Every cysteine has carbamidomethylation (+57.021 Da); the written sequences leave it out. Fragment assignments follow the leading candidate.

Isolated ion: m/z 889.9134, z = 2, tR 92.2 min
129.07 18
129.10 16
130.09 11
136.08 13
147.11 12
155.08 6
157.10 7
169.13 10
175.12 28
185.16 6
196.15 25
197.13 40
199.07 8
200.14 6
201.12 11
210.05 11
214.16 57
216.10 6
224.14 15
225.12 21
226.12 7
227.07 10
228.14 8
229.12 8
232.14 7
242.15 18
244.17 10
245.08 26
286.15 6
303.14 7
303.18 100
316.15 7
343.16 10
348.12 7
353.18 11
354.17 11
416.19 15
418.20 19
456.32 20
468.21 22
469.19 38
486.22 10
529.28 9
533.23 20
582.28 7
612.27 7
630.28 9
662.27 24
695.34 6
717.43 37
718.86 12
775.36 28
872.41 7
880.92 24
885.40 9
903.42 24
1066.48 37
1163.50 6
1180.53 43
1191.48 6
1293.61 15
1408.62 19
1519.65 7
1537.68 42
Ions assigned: [(175.12, "y1"), (303.18, "y2"), (418.20, "y3"), (533.23, "y4"), (662.27, "y5"), (775.36, "y6"), (903.42, "y7"), (1066.48, "y8"), (1180.53, "y9"), (1293.61, "y10"), (1408.62, "y11"), (1537.68, "y12"), (242.15, "b2"), (486.22, "b4"), (286.15, "y2-NH3"), (885.40, "y7-H2O"), (1163.50, "y9-NH3"), (1519.65, "y12-H2O"), (224.14, "b2-H2O"), (225.12, "b2-NH3"), (353.18, "b3-H2O"), (354.17, "b3-NH3"), (468.21, "b4-H2O"), (469.19, "b4-NH3"), (582.28, "b5-NH3"), (695.34, "b6-H2O"), (214.16, "a2"), (880.92, "prec-H2O^2"), (200.14, "internal-LN-CO"), (201.12, "internal-DL-CO"), (227.07, "internal-ED-H2O"), (228.14, "internal-LN"), (229.12, "internal-DL"), (245.08, "internal-ED"), (343.16, "internal-DLN"), (136.08, "immonium Y")]
Peptide: QIEDLNYQLEDDQR 65%; else QLEDLNYQLEDDQR 35%
Neutral mass: 1777.812 Da

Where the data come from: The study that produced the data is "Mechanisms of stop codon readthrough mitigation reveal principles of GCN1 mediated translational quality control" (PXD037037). Species listed for the study: Caenorhabditis elegans and Homo sapiens. Proteolytic enzyme: trypsin. Peptides were fragmented with HCD and the spectra were recorded on Q Exactive HF.